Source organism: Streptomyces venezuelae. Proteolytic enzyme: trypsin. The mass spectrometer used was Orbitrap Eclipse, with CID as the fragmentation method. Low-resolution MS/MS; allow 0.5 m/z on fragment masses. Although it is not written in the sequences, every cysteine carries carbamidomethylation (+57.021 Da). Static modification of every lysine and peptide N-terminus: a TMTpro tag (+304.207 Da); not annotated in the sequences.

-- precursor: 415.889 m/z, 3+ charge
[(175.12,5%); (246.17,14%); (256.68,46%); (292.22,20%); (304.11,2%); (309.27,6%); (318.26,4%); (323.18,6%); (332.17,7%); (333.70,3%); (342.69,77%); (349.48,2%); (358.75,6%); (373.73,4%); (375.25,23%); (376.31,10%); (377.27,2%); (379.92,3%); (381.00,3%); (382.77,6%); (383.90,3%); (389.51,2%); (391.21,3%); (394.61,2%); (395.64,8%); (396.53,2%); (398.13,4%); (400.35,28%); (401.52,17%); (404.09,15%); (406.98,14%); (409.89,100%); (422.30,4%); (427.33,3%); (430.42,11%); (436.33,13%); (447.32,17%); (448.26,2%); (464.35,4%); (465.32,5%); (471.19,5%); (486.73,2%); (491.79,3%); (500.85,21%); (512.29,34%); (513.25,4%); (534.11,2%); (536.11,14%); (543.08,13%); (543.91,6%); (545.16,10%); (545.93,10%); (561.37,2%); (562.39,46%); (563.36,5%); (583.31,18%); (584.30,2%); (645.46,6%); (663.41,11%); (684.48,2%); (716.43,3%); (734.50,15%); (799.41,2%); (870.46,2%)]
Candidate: AADTAHEAR [very high, 99%]
PTMs: only the fixed ones
Chemical formula: C45[13C]7H85N15[15N]2O18
Calculated mass: 1244.6434 Da
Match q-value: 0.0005
From protein: Phosphoenolpyruvate-protein phosphotransferase (ptsP, A0A5P2B0R5)
Measured neutral mass: 1244.645 Da
Stretches of unproven order: none
Ions assigned:
[(175.12,5%) (y1); (246.17,14%) (y2); (256.68,46%) (y4^2); (292.22,20%) (y5^2); (304.11,2%) (?); (309.27,6%) (?); (318.26,4%) (?); (323.18,6%) (?); (332.17,7%) (?); (333.70,3%) (?); (342.69,77%) (y6^2); (349.48,2%) (?); (358.75,6%) (?); (373.73,4%) (?); (375.25,23%) (y3); (376.31,10%) (?); (377.27,2%) (?); (379.92,3%) (?); (381.00,3%) (?); (382.77,6%) (?); (383.90,3%) (?); (389.51,2%) (?); (391.21,3%) (?); (394.61,2%) (?); (395.64,8%) (?); (396.53,2%) (?); (398.13,4%) (?); (400.35,28%) (y7^2); (401.52,17%) (?); (404.09,15%) (?); (406.98,14%) (?); (409.89,100%) (prec-H2O^3); (422.30,4%) (?); (427.33,3%) (?); (430.42,11%) (?); (436.33,13%) (?); (447.32,17%) (b2); (448.26,2%) (b2+i); (464.35,4%) (?); (465.32,5%) (?); (471.19,5%) (?); (486.73,2%) (?); (491.79,3%) (?); (500.85,21%) (b7^2); (512.29,34%) (y4); (513.25,4%) (y4+i); (534.11,2%) (?); (536.11,14%) (?); (543.08,13%) (?); (543.91,6%) (?); (545.16,10%) (?); (545.93,10%) (?); (561.37,2%) (?); (562.39,46%) (b3); (563.36,5%) (b3+i); (583.31,18%) (y5); (584.30,2%) (y5+i); (645.46,6%) (?); (663.41,11%) (b4); (684.48,2%) (y6); (716.43,3%) (b5-H2O); (734.50,15%) (b5); (799.41,2%) (y7); (870.46,2%) (y8)]